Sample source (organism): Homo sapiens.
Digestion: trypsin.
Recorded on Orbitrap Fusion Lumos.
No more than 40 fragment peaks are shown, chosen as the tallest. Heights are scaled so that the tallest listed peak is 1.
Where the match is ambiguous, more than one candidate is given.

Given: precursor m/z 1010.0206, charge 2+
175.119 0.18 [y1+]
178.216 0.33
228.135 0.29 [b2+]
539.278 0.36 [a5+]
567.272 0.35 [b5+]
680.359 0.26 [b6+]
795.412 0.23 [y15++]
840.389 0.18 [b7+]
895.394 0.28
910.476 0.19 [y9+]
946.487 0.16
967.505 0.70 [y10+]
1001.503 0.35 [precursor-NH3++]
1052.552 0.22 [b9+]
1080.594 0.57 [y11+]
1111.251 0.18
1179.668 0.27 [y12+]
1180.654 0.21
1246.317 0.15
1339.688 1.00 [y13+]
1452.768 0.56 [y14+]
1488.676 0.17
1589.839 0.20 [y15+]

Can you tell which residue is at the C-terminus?
Arginine, R.

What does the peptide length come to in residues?
Length: 19 residues.

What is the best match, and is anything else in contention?
INMAHLC[Carbamidomethyl]VIGSHAVNGVAR, very strong, 99%

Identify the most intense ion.
The peak at m/z 1339.688 belongs to y13+, i.e. the last 13 residues (CVIGSHAVNGVAR), charge 1+.

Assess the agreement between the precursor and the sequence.
Taking 1010.0224 as the calculated m/z, the error equals -1.8 ppm.

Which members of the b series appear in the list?
b2, b5, b6, b7 and b9.

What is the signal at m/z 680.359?
The peak at m/z 680.359 is the ion b6+, which here means the first 6 residues (INMAHL), charge 1+.